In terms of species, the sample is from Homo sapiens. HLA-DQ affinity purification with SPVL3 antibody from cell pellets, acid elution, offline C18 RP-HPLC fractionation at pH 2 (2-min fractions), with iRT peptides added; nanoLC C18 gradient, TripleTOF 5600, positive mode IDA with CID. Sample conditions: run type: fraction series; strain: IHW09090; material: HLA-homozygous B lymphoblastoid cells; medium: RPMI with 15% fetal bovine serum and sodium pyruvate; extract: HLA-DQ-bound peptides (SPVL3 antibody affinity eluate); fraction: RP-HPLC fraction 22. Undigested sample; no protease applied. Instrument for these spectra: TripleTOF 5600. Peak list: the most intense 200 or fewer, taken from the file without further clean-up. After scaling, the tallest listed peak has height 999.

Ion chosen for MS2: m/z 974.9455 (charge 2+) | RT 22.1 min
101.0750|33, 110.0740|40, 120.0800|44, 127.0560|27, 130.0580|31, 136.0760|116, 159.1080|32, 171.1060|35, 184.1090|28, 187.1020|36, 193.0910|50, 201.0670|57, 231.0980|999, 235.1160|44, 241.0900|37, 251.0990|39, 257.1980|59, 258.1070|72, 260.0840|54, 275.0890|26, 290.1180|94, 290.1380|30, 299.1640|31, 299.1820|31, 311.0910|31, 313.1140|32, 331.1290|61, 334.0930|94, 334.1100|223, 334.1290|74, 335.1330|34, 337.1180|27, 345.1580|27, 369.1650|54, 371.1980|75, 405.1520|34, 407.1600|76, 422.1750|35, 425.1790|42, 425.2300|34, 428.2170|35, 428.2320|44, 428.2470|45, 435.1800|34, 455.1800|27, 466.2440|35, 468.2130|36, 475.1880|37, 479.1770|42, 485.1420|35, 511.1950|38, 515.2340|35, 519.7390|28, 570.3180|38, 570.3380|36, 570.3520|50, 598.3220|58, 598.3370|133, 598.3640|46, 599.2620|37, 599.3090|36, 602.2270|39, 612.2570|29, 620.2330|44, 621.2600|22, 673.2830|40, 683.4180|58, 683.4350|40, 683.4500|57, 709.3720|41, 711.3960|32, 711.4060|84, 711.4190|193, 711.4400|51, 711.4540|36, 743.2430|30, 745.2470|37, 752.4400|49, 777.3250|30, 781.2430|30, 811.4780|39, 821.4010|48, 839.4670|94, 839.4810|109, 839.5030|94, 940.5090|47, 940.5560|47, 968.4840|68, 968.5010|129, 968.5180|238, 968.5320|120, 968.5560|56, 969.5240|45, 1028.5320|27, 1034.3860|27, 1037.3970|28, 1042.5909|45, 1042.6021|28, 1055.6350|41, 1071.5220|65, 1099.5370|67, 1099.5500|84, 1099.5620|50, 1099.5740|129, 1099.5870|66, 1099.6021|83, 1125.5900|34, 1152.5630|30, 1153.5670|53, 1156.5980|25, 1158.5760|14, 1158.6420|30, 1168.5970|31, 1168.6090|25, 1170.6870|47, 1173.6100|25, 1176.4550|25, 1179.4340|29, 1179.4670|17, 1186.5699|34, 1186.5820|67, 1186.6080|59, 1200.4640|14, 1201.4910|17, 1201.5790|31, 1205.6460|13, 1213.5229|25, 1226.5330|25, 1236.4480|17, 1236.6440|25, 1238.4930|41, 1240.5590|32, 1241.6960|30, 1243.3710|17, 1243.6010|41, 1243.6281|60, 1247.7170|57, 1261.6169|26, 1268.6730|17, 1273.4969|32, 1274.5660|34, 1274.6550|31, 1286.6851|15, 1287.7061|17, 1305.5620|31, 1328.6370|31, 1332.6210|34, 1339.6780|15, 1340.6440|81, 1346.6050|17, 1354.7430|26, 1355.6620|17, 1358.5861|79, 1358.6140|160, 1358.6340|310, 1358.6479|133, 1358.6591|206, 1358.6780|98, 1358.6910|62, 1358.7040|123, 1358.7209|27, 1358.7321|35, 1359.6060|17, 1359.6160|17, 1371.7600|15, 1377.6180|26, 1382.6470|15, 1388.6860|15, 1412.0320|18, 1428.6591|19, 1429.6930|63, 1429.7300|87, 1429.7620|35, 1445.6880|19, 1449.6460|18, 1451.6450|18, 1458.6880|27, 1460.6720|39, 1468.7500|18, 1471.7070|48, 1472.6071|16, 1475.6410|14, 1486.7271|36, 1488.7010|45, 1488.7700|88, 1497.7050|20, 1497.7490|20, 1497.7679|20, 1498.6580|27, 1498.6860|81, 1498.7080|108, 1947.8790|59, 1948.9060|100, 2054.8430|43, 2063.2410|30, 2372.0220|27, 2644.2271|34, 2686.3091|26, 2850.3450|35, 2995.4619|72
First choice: SPSRGLIQEMSGDASVCPD - confident
Mods: none
Chemical formula: C78H129N23O31S2
Monoisotopic mass: 1947.8666 Da
Intensity explained: 28%
Backbone bonds with an ion: 12 of 18
Source protein: Semaphorin-4D (SEMA4D, Q92854)
Taxon: Homo sapiens
Stretches of unproven order: S1-R4, G5-L6, S15-V16, P18-D19
Identified fragments:
mz,ion
231.0980,y2
290.1180,int(SVC)
334.1100,y3
428.2320,b4
468.2130,b5-NH3
570.3380,a6
598.3370,b6
683.4180,a7
711.4190,b7
811.4780,a8
839.4670,b8
968.5180,b9
969.5240,b9 isotope
1099.5620,b10
1168.5970,b11-H2O
1186.5820,b11
1238.4930,y12
1243.6010,b12
1340.6440,b13-H2O
1358.6340,b13
1429.6930,b14
1498.6860,b15-H2O